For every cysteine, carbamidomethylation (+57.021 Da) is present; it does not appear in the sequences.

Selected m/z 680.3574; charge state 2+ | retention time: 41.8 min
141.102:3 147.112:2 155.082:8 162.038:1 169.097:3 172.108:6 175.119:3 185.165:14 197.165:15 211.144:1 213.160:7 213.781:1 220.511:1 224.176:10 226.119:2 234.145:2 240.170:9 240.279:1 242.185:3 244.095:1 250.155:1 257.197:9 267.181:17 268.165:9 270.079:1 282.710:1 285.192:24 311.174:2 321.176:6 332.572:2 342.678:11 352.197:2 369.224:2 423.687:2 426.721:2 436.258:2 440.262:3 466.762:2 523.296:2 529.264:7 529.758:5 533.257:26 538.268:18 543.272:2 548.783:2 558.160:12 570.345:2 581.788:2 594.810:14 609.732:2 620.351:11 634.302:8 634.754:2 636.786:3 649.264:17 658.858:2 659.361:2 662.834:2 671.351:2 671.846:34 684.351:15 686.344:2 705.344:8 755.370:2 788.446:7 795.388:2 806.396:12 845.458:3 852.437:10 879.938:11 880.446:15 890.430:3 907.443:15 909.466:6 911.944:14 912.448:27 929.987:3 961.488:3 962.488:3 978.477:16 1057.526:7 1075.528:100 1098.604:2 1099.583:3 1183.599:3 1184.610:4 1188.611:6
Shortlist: {"[Carbamyl]-KLPATTATPDSSK": "99%"}
Modified residues: carbamylation on the N-terminus | Elemental formula: C57H98N16O22 | Calculated monoisotopic mass: 1358.7042 Da | Mass error: -2.9 ppm | Explained intensity: 54% | Bonds covered: 11 of 12 | Source protein: SH3 domain-containing kinase-binding protein 1 (SH3KBP1, Q96B97) | Position in protein: 247-259 | Neutral mass: 1358.700 Da
Fragment assignments: 141.10 -> internal PA-CO, 147.11 -> y1, 169.10 -> internal PA, 172.11 -> b1, 211.14 -> internal LP, 234.15 -> y2, 257.20 -> a2, 267.18 -> b2-H2O, 268.17 -> b2-NH3, 285.19 -> b2, 321.18 -> y3, 436.26 -> b4-NH3, 529.26 -> y11-H2O²⁺, 529.76 -> y11-NH3²⁺, 533.26 -> y5, 538.27 -> y11²⁺, 594.81 -> y12²⁺, 634.30 -> y6, 671.35 -> precursor-H2O²⁺, 671.85 -> precursor-NH3²⁺, 705.34 -> y7, 806.40 -> y8, 907.44 -> y9, 978.48 -> y10, 1057.53 -> y11-H2O, 1075.53 -> y11, 1188.61 -> y12

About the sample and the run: The sample was taken from Homo sapiens. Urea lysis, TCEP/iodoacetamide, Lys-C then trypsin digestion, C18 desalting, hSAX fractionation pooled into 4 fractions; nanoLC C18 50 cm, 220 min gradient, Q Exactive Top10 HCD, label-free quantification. Experimental condition: strain: NB4; material: cells; medium: RPMI-1640; method: label-free nanoLC-MS/MS, Q Exactive, Top10 HCD. Proteolytic enzyme: trypsin. The fragments were produced by HCD.